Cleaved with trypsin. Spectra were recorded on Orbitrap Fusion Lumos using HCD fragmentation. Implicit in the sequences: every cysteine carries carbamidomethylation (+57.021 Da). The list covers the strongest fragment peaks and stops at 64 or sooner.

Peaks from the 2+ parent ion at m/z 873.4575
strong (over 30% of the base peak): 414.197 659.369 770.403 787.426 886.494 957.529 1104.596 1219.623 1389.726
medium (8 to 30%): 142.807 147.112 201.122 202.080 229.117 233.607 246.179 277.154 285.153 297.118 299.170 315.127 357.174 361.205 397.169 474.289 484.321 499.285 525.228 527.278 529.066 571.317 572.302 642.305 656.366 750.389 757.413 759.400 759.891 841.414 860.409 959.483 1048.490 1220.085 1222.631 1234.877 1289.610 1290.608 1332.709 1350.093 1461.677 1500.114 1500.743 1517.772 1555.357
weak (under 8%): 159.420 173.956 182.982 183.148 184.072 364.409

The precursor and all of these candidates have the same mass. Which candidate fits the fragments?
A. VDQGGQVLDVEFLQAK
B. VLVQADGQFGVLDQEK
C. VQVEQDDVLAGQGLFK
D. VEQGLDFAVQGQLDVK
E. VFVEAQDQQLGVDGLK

Best fit: D
Count the b and y ions that match: 1 for A, 1 for B, 2 for C, 21 for D and 3 for E.

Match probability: 0.99
Identified fragments:
y1: 147.112
y2: 246.179
y3: 361.205
y4: 474.289
y6: 659.369
y7: 787.426
y8: 886.494
y9: 957.529
y10: 1104.596
y11: 1219.623
y12: 1332.709
y13: 1389.726
y14: 1517.772
y14 2+: 759.400
b2: 229.117
b3: 357.174
b4: 414.197
b5: 527.278
b6: 642.305
b8: 860.409
b9: 959.483
y7-NH3: 770.403
y14-H2O 2+: 750.389
b4-NH3: 397.169
a2: 201.122
a5: 499.285
int. VQG: 285.153
int. EQG-H2O: 297.118
int. QGL: 299.170
int. EQG: 315.127